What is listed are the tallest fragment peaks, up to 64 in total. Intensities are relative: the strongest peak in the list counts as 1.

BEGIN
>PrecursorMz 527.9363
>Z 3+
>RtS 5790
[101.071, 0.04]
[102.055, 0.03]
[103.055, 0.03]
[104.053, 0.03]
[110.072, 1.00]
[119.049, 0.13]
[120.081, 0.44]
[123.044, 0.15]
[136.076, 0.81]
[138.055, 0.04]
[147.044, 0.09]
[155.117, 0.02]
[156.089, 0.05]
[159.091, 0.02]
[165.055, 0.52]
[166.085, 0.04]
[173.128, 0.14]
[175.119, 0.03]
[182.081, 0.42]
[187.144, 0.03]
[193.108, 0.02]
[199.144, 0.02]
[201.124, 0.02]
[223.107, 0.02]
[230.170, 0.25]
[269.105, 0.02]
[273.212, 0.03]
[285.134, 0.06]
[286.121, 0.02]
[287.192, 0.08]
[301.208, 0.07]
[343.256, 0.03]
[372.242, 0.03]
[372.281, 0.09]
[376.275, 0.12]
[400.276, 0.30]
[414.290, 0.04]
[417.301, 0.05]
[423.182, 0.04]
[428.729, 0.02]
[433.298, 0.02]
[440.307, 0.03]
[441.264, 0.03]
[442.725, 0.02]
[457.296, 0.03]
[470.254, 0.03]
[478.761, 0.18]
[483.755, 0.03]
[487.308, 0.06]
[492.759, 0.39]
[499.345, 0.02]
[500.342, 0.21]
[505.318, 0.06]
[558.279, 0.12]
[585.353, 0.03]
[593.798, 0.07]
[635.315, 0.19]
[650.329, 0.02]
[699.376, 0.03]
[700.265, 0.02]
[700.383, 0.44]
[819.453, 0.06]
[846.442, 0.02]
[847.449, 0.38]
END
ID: [TMT6plex]-GLGQDFHMATLY, probability 99%
Formula: C69[13C]4H109N16[15N]O20S; Calculated monoisotopic mass: 1580.7860 Da; Explained intensity: 67%; Bond coverage: 10 of 11; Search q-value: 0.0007; Precursor neutral mass: 1580.787 Da
Peaks accounted for: 182.08 = y1, 287.19 = b1, 400.28 = b2, 457.30 = b3, 585.35 = b4, 700.38 = b5, 847.45 = b6, 492.76 = b7^2+, 558.28 = b8^2+, 593.80 = b9^2+, 483.76 = b7-H2O^2+, 635.32 = b10-H2O^2+, 372.28 = a2, 819.45 = a6, 269.11 = int HM, 285.13 = int FH, 101.07 = imm Q, 104.05 = imm M, 110.07 = imm H, 120.08 = imm F, 136.08 = imm Y, 230.17 = tag ion

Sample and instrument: The sample was sourced from Canis lupus familiaris. Experimental condition: material: cerebrospinal fluid. Proteins were digested with trypsin. Acquisition instrument: Q Exactive Plus.